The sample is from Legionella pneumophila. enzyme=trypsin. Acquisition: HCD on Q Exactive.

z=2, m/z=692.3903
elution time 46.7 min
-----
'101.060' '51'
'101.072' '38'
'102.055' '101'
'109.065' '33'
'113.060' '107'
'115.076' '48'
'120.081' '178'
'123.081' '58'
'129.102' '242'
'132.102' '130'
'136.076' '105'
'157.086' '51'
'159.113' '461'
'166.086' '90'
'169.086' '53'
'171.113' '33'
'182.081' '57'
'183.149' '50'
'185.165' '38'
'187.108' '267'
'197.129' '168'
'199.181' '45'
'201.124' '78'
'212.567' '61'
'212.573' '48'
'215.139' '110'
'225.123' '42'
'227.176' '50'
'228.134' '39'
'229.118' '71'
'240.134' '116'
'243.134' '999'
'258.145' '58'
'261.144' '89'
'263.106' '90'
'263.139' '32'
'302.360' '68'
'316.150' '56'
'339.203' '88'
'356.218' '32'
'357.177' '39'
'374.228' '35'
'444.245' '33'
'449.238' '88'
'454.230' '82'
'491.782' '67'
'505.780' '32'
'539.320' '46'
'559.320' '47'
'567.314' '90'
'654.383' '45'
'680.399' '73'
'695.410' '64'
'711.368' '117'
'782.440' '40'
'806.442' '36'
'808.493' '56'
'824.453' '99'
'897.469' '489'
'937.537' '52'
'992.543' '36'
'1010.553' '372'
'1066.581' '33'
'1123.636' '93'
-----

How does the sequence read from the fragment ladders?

In neutral form, the 2+ precursor at m/z 692.3903 has a mass of 1382.766 Da.

y ions in order from the C-terminus, measured from water plus a proton (19.018):
y1 132.102: +113.084 = L/I
y2 261.144: +129.042 = E
y3 374.228: +113.084 = L/I
From the final y ion to the full peptide (MH+): 1009.55 = a gap, left open

b ladder, starting at 1.007 for a proton, read from the N-terminus:
b2 187.108: +186.101 = a gap consistent with S + V
b3 316.150: +129.042 = E
b4 444.245: +128.095 = K
b6 654.383: +210.138 = a gap consistent with L/I + P
b7 782.440: +128.057 = Q
b8 897.469: +115.029 = D
b9 1010.553: +113.084 = L/I
b10 1123.636: +113.083 = L/I
Gap from the last b ion to MH+ - H2O: 242.13 = a gap consistent with E + L/I, or K + N

Together the steps give <gap 186.101>EK<gap 210.138>QDLLEL, with each open stretch written as its mass. Read L as L or I.

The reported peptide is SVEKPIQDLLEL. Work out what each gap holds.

SV accounts for the 186.101 gap (calc. 186.100).
PI accounts for the 210.138 gap (calc. 210.137).
The peptide's calculated mass is 1382.766 Da.

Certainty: 0.99
Fragment annotation:
- y2-18, 243.134
- b8, 897.469
- a2, 159.113
- b9, 1010.553
- b2, 187.108
- y1, 132.102
- internal-EK-18, 240.134
- imm(E), 102.055
- b10, 1123.636
- internal-PIQDL, 567.314
- y2, 261.144
- b8(2+), 449.238
- internal-PIQ, 339.203
- internal-PIQD, 454.230
- internal-VE-28, 201.124
- internal-PIQDLL, 680.399
- internal-VE, 229.118
- internal-EK, 258.145
- b3, 316.150
- internal-LL, 227.176
- b6, 654.383
- internal-LL-28, 199.181
- b7, 782.440
- internal-IQD, 357.177
- imm(Q), 101.072
- b9-18, 992.543
- y3, 374.228
- b4, 444.245
- y3-18, 356.218
- b9(2+), 505.780